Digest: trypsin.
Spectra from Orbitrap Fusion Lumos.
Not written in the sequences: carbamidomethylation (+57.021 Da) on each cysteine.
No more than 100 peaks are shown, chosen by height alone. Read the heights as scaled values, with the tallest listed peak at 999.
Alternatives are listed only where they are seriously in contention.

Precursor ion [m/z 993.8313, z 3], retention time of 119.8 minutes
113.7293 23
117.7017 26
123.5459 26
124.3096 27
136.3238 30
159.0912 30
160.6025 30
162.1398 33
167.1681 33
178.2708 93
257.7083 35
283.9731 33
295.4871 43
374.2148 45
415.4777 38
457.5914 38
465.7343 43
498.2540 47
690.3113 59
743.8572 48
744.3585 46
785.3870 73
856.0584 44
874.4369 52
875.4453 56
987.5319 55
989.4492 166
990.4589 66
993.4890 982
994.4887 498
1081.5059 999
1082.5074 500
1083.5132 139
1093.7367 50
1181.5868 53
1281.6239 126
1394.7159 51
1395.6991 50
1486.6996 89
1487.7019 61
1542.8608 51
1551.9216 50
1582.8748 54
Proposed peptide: KTAE[Dehydrated]DYLGEPVTEAVITVPAYFNDAQR, probability 15%; KTAED[Dehydrated]YLGEPVTEAVITVPAYFNDAQR, probability 15%; KT[Dehydrated]AEDYLGEPVTEAVITVPAYFNDAQR, probability 10%; anything else, probability 60%
The site of the modification is ambiguous.
Identified fragments for the first candidate: 374.2148 y3, 498.2540 PVTEA internal, 690.3113 b6, 743.8572 b14++, 744.3585 b14++ isotope, 785.3870 b7-H2O, 989.4492 b9, 990.4589 b9 isotope, 1081.5059 y9, 1082.5074 y9 isotope, 1083.5132 y9 2nd isotope, 1281.6239 y11, 1394.7159 y12, 1486.6996 b14, 1487.7019 b14 isotope